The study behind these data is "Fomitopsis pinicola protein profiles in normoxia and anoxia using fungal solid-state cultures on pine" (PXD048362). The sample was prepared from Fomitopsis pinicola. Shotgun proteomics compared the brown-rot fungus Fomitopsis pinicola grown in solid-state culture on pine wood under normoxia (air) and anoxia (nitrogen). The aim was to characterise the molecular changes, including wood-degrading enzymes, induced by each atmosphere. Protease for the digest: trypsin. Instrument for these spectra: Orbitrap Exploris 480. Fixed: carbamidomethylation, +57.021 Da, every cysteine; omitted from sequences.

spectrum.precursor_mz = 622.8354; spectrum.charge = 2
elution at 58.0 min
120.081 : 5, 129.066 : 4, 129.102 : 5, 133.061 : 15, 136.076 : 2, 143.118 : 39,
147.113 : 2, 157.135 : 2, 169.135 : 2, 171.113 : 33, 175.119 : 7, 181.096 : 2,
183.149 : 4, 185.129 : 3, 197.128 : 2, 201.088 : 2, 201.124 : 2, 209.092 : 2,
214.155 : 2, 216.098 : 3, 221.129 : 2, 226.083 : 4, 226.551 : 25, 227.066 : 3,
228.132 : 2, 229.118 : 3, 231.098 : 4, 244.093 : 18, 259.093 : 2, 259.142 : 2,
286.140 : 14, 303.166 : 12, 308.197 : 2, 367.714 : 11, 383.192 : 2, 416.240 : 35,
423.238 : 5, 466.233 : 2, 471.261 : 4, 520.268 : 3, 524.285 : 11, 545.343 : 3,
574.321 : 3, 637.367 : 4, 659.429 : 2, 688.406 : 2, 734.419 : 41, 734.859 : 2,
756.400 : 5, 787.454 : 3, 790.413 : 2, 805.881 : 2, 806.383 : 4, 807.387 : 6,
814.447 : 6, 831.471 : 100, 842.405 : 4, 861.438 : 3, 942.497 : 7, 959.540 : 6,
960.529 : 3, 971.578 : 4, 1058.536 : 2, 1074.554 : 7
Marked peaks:
175.119	y1
423.238	y3
524.285	y4
637.367	y5
734.419	y6
367.714	y6++
831.471	y7
416.240	y7++
1074.554	y9
171.113	b2
286.140	b3
259.142	y2-NH3
814.447	y7-NH3
942.497	y8-NH3
471.261	y8-H2O++
143.118	a2
201.124	int LD-CO
216.098	int DQ-CO
229.118	int LD
244.093	int DQ
308.197	int PPI
120.081	imm F
Best match: GLDQPPITFTR
How sure: 0.99
PTMs: none
Theoretical neutral mass: 1243.6561 Da
Precursor error: +0.1 ppm
Bonds covered: 8 of 10
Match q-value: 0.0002